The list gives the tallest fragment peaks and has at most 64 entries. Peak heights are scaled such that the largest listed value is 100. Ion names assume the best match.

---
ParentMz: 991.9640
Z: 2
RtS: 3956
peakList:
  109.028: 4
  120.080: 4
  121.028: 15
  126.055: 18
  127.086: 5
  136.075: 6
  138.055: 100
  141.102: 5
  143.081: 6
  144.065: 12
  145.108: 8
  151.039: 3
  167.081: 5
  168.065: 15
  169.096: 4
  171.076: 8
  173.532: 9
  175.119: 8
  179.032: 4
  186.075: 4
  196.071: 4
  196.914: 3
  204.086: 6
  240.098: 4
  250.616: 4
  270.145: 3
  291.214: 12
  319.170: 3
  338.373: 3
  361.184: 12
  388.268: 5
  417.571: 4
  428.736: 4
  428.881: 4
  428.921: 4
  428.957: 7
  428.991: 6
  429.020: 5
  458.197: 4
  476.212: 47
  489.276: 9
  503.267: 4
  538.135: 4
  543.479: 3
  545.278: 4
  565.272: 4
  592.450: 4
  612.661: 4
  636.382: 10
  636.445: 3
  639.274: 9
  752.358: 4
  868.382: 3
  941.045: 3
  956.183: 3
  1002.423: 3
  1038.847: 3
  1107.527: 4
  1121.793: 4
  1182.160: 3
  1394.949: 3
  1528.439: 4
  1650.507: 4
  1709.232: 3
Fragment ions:
m/z 136.075: immonium Y
m/z 145.108: tag ion
m/z 175.119: y(1)
m/z 361.184: b(2)
m/z 458.197: b(3)-H2O
m/z 476.212: b(3)
m/z 489.276: y(4)
m/z 639.274: b(4)
m/z 752.358: b(5)
Assignment: [iTRAQ4plex]-TDDYLDQPC[Carbamidomethyl]LETVNR (prob. 90%)
Modifications: an iTRAQ 4-plex tag on the N-terminus and carbamidomethylation on C9
Chemical formula: C80[13C]3H131N22[15N]O31S
Calculated mass: 1981.9173 Da
Error: -1.9 ppm
Share of listed intensity explained: 22%
Organism: Homo sapiens
Order taken from the database: T1-D2, D6-E11, T12-N14

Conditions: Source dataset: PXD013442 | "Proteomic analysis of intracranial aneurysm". Sample species: Homo sapiens. Sample conditions: material: brain vessel tissue; groups in itraq mix: control and three intracranial aneurysm subgroups (pooled). The peptides result from digestion with trypsin. Acquired on LTQ Orbitrap with HCD.